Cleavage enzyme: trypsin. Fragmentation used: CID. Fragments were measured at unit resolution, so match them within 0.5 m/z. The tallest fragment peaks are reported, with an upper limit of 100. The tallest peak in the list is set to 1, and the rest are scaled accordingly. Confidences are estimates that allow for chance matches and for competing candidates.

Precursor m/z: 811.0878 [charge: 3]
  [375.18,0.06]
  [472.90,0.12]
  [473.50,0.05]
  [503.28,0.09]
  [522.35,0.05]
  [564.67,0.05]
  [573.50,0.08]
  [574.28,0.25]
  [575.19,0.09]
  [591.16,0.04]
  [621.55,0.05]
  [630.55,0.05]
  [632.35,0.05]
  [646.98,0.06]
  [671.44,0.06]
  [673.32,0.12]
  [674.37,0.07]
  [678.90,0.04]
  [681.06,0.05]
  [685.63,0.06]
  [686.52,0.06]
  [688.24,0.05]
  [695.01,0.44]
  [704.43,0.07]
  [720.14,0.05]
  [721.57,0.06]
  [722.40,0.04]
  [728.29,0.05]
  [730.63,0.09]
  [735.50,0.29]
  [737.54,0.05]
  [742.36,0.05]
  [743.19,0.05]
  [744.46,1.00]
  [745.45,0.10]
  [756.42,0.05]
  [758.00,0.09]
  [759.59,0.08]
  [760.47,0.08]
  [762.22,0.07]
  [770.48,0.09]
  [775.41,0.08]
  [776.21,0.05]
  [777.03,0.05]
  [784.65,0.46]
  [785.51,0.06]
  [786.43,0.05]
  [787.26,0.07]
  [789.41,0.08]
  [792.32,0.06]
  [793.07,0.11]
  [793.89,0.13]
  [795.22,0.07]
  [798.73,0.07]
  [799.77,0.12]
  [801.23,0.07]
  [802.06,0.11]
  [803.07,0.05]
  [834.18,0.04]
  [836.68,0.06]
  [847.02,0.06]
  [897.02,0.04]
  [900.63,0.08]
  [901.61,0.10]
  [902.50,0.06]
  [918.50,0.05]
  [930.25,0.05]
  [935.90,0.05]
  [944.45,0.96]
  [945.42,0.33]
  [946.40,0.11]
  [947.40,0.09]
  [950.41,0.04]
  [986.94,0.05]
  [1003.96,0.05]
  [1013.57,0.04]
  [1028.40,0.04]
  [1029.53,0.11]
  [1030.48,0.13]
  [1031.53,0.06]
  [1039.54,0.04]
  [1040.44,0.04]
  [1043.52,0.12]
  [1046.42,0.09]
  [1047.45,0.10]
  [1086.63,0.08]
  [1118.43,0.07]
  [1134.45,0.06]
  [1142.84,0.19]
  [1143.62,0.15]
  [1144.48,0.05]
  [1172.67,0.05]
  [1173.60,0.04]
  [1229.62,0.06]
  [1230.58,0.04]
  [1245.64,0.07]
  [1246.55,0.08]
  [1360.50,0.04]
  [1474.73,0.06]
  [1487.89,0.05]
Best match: FALSHSVLM(ox)GSLEVPSQSADVIK
Confidence: high
Mods: oxidation on M9
Molecular formula: C107H175N27O35S
Precursor error: -2.0 ppm
Intensity explained: 42%
Cleavages seen: 9 of 22
Assigned peaks: 632.35 = y6, 760.47 = y7, 944.45 = y9, 472.90 = y9^2, 1043.52 = y10, 1172.67 = y11, 1142.84 = y22^2, 574.28 = b11^2, 695.01 = b13^2, 1487.89 = b14, 744.46 = b14^2, 793.07 = b15^2, 900.63 = b17^2, 1086.63 = b21^2, 735.50 = b14-H2O^2, 945.42 = y9 13C, 1173.60 = y11 13C